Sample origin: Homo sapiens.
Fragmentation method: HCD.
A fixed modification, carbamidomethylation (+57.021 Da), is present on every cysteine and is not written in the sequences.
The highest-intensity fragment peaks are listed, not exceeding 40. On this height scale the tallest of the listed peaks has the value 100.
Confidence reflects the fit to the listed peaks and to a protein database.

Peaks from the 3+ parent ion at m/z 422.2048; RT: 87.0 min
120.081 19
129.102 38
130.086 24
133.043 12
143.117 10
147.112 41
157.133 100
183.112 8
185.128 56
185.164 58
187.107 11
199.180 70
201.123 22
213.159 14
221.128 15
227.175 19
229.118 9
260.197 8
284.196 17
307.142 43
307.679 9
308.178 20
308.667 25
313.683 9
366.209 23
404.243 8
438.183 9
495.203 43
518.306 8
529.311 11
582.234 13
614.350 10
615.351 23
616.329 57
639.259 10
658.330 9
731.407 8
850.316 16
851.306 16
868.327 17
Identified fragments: a2 157.13 | int. LV-CO 185.16 | b2 185.13 | y2 307.14 | y4 495.20 | y1 147.11 | y1-H2O 129.10 | y1-NH3 130.09 | int. ID-CO 201.12 | b3 284.20 | y8 868.33 | y8-H2O 850.32 | y8-NH3 851.31 | int. LV 213.16 | y5 582.23 | immonium C(cam) 133.04 | y6 639.26 | int. ID 229.12 | y3 438.18
Call: ALVIDNGSGMCK
Match confidence: firm
PTMs: only the fixed ones; Molecular formula: C51H89N15O18S2; Share of listed intensity explained: 60%; Bond coverage: 9 of 11; Observed mass: 1263.593 Da; Stretches of unproven order: A1-L2, D5-N6